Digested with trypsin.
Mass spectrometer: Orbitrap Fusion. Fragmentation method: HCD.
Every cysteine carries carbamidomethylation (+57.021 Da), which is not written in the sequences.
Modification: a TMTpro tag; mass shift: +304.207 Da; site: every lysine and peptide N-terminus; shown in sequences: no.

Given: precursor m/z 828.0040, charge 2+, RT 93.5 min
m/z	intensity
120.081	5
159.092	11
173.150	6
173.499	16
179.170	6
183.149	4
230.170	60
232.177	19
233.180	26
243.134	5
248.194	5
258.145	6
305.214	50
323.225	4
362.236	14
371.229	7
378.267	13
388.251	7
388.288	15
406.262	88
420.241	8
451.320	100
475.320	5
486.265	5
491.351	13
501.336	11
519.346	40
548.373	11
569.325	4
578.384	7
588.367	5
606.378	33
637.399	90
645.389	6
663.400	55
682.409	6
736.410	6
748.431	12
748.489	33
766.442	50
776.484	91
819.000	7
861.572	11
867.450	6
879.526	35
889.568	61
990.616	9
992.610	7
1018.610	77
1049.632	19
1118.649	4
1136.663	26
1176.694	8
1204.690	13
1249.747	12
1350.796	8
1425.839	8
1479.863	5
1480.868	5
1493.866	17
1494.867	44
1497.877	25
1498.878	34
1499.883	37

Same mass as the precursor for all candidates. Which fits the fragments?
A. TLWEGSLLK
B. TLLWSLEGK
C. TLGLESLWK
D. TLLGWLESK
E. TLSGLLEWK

E, which is TLSGLLEWK. Matching the b and y ions to the spectrum gives 6 for A, 7 for B, 8 for C, 6 for D and 16 for E.

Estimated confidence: 0.99
Fragment matches: 451.320 = y1 +K; 637.399 = y2 +W; 766.442 = y3 +E; 879.526 = y4 +L; 992.610 = y5 +L; 1049.632 = y6 +G; 1136.663 = y7 +S; 1249.747 = y8 +L; 406.262 = b1 +T; 519.346 = b2 +L; 606.378 = b3 +S; 663.400 = b4 +G; 776.484 = b5 +L; 889.568 = b6 +L; 1018.610 = b7 +E; 1204.690 = b8 +W; 748.431 = y3-H2O; 1118.649 = y7-H2O; 501.336 = b2-H2O; 588.367 = b3-H2O; 645.389 = b4-H2O; 378.267 = a1; 491.351 = a2; 578.384 = a3; 748.489 = a5; 861.572 = a6; 990.616 = a7; 1176.694 = a8; 819.000 = parent-H2O++; 243.134 = internal LE; 258.145 = internal LSG; 371.229 = internal LSGL; 159.092 = imm(W); 305.214 = tag ion